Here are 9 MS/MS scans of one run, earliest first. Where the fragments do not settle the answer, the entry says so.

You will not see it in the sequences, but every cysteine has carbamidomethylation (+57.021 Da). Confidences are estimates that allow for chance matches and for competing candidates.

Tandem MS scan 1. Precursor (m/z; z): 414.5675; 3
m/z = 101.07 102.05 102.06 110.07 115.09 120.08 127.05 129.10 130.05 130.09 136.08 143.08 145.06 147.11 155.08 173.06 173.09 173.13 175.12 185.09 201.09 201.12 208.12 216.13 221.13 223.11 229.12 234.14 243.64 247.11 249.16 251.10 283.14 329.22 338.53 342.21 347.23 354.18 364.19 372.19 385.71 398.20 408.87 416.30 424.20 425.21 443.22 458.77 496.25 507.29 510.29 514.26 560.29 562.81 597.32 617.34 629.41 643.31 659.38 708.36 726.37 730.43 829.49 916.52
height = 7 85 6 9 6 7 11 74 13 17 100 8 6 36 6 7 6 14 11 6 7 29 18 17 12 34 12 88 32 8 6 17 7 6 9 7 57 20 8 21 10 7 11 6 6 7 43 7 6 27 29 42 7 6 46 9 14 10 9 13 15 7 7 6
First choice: VEPSVLQKGER (favoured)
Labelled peaks: 101.07 [immonium Q], 102.05 [immonium E], 175.12 [y1], 201.12 [a2], 229.12 [b2], 338.53 [y9+++], 458.77 [y8++], 507.29 [y9++], 562.81 [y10-H2O++], 617.34 [y5], 829.49 [y7], 916.52 [y8]
Probable co-eluting peptide: GDKAAAESYLSK (3+), giving 147.11 [y1], 173.06 [b2], 234.14 [y2], 347.23 [y3], 372.19 [b4], 443.22 [b5], 510.29 [y4], 514.26 [b6], 597.32 [y5], 643.31 [b7]

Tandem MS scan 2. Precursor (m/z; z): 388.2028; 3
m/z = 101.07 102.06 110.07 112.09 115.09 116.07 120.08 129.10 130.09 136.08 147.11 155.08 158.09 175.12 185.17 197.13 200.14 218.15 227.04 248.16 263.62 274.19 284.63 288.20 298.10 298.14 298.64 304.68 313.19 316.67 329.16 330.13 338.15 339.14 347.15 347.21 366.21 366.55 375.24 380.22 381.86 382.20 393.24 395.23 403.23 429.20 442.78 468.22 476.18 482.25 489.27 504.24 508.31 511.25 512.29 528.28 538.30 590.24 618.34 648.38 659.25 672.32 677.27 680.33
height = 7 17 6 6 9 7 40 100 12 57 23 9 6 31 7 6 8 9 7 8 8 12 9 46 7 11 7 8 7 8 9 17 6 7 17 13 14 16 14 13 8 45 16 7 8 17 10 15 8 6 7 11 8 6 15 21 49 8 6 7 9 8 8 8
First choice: QAERFGADLR (favoured)
Labelled peaks: 101.07 [a1], 102.06 [immonium E], 112.09 [immonium R-NH3], 120.08 [immonium F], 158.09 [y1-NH3], 175.12 [y1], 288.20 [y2], 382.20 [precursor-H2O+++], 403.23 [y3], 429.20 [b8-H2O++], 468.22 [b4-NH3], 482.25 [y8++], 672.32 [b6-NH3]

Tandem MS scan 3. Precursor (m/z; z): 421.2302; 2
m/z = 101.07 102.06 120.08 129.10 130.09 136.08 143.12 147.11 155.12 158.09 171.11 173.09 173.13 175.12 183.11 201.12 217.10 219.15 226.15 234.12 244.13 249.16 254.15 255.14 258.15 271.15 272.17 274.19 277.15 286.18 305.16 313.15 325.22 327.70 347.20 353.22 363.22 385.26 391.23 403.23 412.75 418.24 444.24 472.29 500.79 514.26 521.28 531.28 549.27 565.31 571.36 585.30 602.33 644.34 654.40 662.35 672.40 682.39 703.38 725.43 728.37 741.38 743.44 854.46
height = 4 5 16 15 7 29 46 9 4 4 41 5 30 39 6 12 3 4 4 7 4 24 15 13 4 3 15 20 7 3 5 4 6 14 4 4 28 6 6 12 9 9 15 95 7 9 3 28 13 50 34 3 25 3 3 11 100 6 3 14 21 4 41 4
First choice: IYFATAR (probable)
Modified residues: none
Precursor error: -4.2 ppm
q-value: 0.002
Stretches of unproven order: T5-A6
Labelled peaks: 120.08 [immonium F], 136.08 [immonium Y], 158.09 [y1-NH3], 175.12 [y1], 249.16 [a2], 277.15 [b2], 347.20 [y3], 418.24 [y4], 565.31 [y5], 728.37 [y6]
Probable co-eluting peptide: KDGFTLAQEVR (3+), giving 244.13 [b2], 274.19 [y2], 403.23 [y3], 549.27 [b5], 602.33 [y5], 662.35 [b6]

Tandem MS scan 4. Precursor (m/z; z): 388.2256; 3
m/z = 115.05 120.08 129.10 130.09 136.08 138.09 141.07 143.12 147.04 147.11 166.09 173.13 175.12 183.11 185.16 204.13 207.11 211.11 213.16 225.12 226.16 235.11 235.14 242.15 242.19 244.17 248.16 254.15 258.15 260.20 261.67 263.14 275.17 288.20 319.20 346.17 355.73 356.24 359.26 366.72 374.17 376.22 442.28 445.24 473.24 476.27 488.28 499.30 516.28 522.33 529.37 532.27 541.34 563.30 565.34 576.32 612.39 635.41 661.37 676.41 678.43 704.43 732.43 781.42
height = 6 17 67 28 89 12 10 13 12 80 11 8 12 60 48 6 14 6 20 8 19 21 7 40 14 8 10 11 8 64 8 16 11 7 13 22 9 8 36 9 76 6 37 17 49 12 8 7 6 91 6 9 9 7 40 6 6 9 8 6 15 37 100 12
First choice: KKQGVVLM[Oxidation]PF (outside chance)
Labelled peaks: 120.08 [immonium F], 129.10 [b2++], 166.09 [y1], 263.14 [y2], 346.17 [y3-CH4SO], 442.28 [b4], 499.30 [b9++], 541.34 [b5]

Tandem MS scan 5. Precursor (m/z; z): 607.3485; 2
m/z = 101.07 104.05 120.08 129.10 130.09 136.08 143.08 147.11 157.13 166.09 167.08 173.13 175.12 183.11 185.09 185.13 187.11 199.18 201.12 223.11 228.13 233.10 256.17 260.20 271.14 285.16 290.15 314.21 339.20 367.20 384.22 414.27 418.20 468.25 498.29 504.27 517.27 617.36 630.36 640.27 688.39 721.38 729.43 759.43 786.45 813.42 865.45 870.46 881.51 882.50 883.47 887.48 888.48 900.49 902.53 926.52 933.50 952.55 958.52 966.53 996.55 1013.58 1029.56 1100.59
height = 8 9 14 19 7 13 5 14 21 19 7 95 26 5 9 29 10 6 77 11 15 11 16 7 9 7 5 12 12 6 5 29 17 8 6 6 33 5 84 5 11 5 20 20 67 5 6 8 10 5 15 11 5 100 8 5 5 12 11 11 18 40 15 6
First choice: no peptide assigned
Seems to contain ions of: SLLNGVLVQDR (2+), giving 175.12 [y1], 201.12 [b2], 290.15 [y2], 314.21 [b3], 418.20 [y3], 517.27 [y4], 630.36 [y5], 729.43 [y6], 786.45 [y7], 900.49 [y8]

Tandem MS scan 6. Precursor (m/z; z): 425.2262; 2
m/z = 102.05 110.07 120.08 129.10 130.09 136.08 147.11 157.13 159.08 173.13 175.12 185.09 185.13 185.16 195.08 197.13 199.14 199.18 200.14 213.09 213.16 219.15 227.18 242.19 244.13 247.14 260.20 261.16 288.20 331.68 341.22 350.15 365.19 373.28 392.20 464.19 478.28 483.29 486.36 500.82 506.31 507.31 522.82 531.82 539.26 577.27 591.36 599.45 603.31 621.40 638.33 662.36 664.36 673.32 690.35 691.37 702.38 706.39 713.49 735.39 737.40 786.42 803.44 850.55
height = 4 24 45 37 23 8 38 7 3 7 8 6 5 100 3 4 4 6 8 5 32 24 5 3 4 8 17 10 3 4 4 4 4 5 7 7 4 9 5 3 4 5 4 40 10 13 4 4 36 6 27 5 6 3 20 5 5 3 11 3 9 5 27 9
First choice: not identified

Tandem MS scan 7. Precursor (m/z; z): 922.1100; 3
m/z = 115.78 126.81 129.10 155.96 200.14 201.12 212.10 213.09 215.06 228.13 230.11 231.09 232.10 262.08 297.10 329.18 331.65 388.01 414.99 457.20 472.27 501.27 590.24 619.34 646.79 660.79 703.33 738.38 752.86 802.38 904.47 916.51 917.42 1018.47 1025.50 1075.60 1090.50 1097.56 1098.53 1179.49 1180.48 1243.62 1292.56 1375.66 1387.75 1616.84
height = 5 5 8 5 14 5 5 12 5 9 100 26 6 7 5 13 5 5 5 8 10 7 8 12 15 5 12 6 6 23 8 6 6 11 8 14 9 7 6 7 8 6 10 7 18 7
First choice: no peptide assigned

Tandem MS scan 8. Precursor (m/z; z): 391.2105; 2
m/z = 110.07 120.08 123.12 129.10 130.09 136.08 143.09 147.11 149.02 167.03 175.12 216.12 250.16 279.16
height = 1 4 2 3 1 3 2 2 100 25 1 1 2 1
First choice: unknown

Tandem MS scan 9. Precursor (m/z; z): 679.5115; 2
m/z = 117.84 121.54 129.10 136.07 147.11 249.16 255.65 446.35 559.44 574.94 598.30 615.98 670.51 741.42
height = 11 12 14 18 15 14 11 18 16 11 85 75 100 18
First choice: no confident match

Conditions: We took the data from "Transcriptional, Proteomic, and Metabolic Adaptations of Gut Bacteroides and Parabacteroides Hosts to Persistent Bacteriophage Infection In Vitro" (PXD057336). Digestion enzyme: trypsin. Acquisition details: instrument Orbitrap Exploris 480, fragmentation HCD.